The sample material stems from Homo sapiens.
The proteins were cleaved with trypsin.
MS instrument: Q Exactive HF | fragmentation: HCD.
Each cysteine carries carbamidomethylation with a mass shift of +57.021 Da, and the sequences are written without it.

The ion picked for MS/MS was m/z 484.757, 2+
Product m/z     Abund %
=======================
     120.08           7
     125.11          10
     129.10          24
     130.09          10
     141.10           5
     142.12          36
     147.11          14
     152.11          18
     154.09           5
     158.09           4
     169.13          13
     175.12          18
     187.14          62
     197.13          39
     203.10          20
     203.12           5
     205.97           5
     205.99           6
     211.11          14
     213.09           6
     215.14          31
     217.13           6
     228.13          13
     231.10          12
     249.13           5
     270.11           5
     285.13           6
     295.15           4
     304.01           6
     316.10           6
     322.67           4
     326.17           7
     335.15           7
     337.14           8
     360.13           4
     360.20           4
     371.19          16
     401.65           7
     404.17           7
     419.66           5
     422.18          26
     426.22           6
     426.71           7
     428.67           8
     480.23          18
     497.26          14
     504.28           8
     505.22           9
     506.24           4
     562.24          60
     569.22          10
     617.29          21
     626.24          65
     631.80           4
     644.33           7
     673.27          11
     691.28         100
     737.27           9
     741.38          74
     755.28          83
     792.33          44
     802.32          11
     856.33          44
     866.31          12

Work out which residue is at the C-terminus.
It is arginine (R).

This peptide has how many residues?
Its length is 8 residues.

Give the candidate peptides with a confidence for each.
{"VQPFHQGR": 0.98}

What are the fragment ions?
175.12 → y1 +R
360.20 → y3 +QG
497.26 → y4 +H
249.13 → y4++
644.33 → y5 +F
322.67 → y5++
741.38 → y6 +P
371.19 → y6++
228.13 → b2 +VQ
158.09 → y1-NH3
480.23 → y4-NH3
426.71 → y7-NH3++
211.11 → b2-NH3
120.08 → imm(F)

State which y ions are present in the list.
y1, y3, y4, y5 and y6.